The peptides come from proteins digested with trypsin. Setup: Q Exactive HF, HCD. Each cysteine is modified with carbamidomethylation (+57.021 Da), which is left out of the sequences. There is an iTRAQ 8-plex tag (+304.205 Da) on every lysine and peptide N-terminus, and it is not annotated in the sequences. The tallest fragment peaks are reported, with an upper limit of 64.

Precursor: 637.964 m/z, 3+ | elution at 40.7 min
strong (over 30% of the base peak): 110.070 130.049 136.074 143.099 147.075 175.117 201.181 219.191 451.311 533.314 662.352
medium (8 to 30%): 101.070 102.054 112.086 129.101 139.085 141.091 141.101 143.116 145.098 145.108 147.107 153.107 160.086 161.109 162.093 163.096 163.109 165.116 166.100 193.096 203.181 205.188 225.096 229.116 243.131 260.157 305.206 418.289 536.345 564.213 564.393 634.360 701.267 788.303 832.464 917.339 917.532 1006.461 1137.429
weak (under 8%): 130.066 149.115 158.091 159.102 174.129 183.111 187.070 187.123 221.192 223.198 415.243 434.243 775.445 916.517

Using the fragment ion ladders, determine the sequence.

The precursor is at m/z 637.964, its charge is 3+, and its neutral mass is 1910.870 Da.

Starting from water plus a proton (19.018), the y series reads from the C-terminus:
y1 175.117: +156.099 = R
y(n) 564.213: +389.096 = residues not identified by this step
y(n) 701.267: +137.054 = H
y(n) 788.303: +87.036 = S
y(n) 917.339: +129.036 = E
y(n) 1137.429: +220.090 = a gap (could be G + Y, in either order)
Last y ion to MH+: 774.45 = residues not identified by this step

b series (read from the N-terminus; start 1.007, a proton):
b1 418.289: +417.282 = L/I with the terminal +304.21
b2 533.314: +115.025 = D
b3 662.352: +129.038 = E
b4 775.445: +113.093 = L/I
b5 832.464: +57.019 = G

Given the precursor mass, the b ion at 832.464 and the y ion at 917.339 break bonds that are 163.08 apart: Y

The steps fix LDELGYESH[389.096]R, where a mass stands for residues that they leave open. Each L may be isoleucine.

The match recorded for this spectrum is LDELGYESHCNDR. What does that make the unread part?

389.096 = C(cam)ND (calculated 389.101)
The whole peptide comes to 1910.874 Da, against 1910.870 measured.

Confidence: high, 99%
Peak annotations: imm E 102.054, imm H 110.070, imm R-NH3 112.086, imm Y 136.074, y1-NH3 158.091, y1 175.117, b1 418.289, b2 533.314, y4 564.213, a3 634.360, b3 662.352, y5 701.267, b4 775.445, y6 788.303, b5 832.464, y7 917.339, y9 1137.429